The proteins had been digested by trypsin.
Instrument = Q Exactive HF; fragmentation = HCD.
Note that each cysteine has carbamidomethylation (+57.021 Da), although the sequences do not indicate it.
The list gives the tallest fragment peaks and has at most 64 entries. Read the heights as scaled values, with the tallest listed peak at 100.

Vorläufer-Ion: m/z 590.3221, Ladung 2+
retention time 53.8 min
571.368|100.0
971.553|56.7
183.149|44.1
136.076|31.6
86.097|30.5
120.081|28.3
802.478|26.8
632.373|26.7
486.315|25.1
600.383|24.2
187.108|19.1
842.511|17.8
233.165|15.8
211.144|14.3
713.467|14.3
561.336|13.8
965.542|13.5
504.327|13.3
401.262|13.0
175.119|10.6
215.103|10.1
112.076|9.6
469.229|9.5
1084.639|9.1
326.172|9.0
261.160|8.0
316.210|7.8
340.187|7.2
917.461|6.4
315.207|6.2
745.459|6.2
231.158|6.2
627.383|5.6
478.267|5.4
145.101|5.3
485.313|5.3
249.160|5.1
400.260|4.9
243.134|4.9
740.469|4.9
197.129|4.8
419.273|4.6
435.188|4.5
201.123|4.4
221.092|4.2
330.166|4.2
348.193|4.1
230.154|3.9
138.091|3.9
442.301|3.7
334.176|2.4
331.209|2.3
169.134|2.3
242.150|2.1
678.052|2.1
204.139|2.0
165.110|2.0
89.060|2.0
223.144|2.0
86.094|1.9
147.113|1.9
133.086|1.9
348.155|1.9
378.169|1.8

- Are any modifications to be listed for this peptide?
  None to report.

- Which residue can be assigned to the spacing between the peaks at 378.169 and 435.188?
  That is a gap of 57.019, so it matches glycine (G) (residue mass 57.021).

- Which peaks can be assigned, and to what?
  y(1) = 175.12 | y(5) = 561.34 | y(6) = 632.37 | y(7) = 745.46 | y(8) = 802.48 | y(9) = 965.54 | b(2) = 215.10 | b(3) = 378.17 | b(4) = 435.19 | a(2) = 187.11 | internal-GLA = 242.15 | internal-YGL = 334.18 | Imm-L/I = 86.10 | Imm-Y = 136.08

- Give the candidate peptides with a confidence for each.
  DVYGLASSLVR
Confidence in the match: 0.99
Competing matches: -

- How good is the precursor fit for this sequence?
  Calculated m/z: 590.3220; error: +0.1 ppm.

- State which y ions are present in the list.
  y1, y5, y6, y7, y8 and y9.

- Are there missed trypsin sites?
  It has none.

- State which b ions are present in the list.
  b2, b3 and b4.